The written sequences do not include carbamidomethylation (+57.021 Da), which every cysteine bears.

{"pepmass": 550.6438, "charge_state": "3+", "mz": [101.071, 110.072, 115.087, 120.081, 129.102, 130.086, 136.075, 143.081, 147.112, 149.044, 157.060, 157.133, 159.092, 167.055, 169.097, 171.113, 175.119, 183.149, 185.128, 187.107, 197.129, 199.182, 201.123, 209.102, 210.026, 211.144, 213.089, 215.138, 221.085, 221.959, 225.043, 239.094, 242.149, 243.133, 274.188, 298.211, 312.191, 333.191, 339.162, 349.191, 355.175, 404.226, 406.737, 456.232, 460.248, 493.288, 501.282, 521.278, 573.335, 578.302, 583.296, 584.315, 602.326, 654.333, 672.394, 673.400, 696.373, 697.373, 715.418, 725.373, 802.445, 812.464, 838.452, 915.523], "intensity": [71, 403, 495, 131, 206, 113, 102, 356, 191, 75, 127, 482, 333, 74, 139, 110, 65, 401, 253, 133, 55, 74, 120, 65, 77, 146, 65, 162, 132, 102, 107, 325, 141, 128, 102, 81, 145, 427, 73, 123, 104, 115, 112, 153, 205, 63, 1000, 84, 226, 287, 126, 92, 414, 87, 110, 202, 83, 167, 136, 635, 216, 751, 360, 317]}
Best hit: AAVAAHGFIPLTPAWK
Conf.: 99%
Mass error: +0.4 ppm | Precursor neutral mass: 1648.910 Da | Order not shown by the fragments: A4-H6
Peak identities: 147.112 [y1 +K] | 333.191 [y2 +W] | 404.226 [y3 +A] | 501.282 [y4 +P] | 602.326 [y5 +T] | 715.418 [y6 +L] | 812.464 [y7 +P] | 406.737 [y7++] | 143.081 [b2 +AA] | 242.149 [b3 +V] | 521.278 [b6 +AAH] | 578.302 [b7 +G] | 725.373 [b8 +F] | 838.452 [b9 +I] | 129.102 [y1-H2O] | 130.086 [y1-NH3] | 584.315 [y5-H2O] | 696.373 [y13-NH3++] | 115.087 [a2] | 493.288 [a6] | 697.373 [a8] | 169.097 [PA internal] | 171.113 [AV internal] | 183.149 [IP-CO internal] | 197.129 [LT-H2O internal] | 209.102 [AH internal] | 211.144 [IP internal] | 215.138 [LT internal] | 312.191 [PLT internal] | 355.175 [PAW internal] | 110.072 [immonium H] | 120.081 [immonium F] | 159.092 [immonium W]

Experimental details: Enzymatic digestion was performed using trypsin. Note that the instrument was Orbitrap Fusion. Fragment peaks have been charge-reduced to 1+ wherever their charge could be determined.